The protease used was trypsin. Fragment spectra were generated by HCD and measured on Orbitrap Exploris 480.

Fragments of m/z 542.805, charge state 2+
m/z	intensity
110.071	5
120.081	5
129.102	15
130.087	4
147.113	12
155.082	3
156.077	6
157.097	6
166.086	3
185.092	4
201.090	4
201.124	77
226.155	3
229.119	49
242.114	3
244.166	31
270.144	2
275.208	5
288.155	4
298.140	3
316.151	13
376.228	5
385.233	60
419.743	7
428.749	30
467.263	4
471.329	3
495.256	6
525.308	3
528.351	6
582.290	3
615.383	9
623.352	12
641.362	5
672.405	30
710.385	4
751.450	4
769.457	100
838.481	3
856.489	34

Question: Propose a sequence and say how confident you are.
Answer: DLSPGSGPVKK (prob. 99%)

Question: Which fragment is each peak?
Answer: y1 +K at 147.11, y2 +K at 275.21, y4 +PV at 471.33, y5 +G at 528.35, y6 +S at 615.38, y7 +G at 672.41, y8 +P at 769.46, y8²⁺ at 385.23, y9 +S at 856.49, y9²⁺ at 428.75, b2 +DL at 229.12, b3 +S at 316.15, y1-H2O at 129.10, y1-NH3 at 130.09, y8-H2O at 751.45, y8-H2O²⁺ at 376.23, y9-H2O at 838.48, y9-H2O²⁺ at 419.74, b3-H2O at 298.14, a2 at 201.12, a3 at 288.16, internal PG at 155.08, internal SP-CO at 157.10, internal SP at 185.09, internal SPG at 242.11, internal PGSGPV at 495.26

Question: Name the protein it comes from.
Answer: Hemoglobin subunit alpha (hbaa1, Q90487), residues 49 to 59; the same sequence is also encoded elsewhere (other genes: 1).

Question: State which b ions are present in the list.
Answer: b2 and b3.

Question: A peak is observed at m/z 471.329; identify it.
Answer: The peak at m/z 471.329 comes from y4, that is, the last 4 residues (PVKK), charge 1+.

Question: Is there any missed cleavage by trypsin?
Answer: No cut occurred after K10, so the count is 1.